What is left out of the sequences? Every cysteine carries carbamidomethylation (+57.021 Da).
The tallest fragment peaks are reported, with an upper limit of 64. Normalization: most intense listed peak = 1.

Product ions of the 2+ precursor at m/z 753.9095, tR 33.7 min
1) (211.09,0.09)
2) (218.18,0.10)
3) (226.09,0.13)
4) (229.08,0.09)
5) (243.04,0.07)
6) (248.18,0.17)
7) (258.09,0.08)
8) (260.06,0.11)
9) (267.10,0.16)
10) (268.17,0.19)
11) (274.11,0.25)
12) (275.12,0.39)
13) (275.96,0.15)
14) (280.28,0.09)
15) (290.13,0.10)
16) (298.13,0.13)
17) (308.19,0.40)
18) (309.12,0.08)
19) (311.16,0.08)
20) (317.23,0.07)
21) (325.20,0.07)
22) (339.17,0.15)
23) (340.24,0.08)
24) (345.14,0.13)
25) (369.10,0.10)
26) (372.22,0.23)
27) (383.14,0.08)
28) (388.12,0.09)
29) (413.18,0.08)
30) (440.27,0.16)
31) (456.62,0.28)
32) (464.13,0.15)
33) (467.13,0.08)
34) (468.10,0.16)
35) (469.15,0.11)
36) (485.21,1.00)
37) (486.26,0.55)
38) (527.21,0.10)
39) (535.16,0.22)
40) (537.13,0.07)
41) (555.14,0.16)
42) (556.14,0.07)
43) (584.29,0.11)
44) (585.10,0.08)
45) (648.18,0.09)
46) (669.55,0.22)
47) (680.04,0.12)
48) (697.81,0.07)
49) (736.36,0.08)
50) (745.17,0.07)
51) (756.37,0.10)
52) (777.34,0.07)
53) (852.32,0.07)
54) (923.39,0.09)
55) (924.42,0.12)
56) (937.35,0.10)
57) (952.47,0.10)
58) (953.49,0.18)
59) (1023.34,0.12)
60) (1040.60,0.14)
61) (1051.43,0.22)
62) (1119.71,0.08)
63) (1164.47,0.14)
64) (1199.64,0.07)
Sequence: IGHCSPSIAVPIGAK
Chance of being right: 99%
Lower-ranked matches: none found
PTMs: only the fixed ones
Formula: C66H111N19O19S
Precursor mass error: +1.3 ppm
Explained intensity: 35%
Bond coverage: 10 of 14
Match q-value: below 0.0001
Residues whose order the peaks leave open: G2-H3, P6-I8, A14-K15
Labelled peaks: 218.18: y2; 258.09: y3-NH3; 275.12: y3; 290.13: b3-H2O; 308.19: b3; 388.12: y4; 467.13: y5-H2O; 468.10: b4; 485.21: y5; 527.21: a5; 537.13: b5-H2O; 555.14: b5; 556.14: b5+i; 584.29: y6; 697.81: y14(2+); 852.32: b8; 923.39: b9; 952.47: y10; 1199.64: y12

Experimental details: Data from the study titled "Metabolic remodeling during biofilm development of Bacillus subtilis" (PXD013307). Sample species: Bacillus subtilis subsp. subtilis NCIB 3610 = ATCC 6051 = DSM 10. Sample conditions: strain: NCIB 3610; material: pellicle biofilm cells; time: 28 h. Proteins were digested with trypsin. Fragmentation used: HCD. Expect fragment mass errors of up to 0.5 m/z.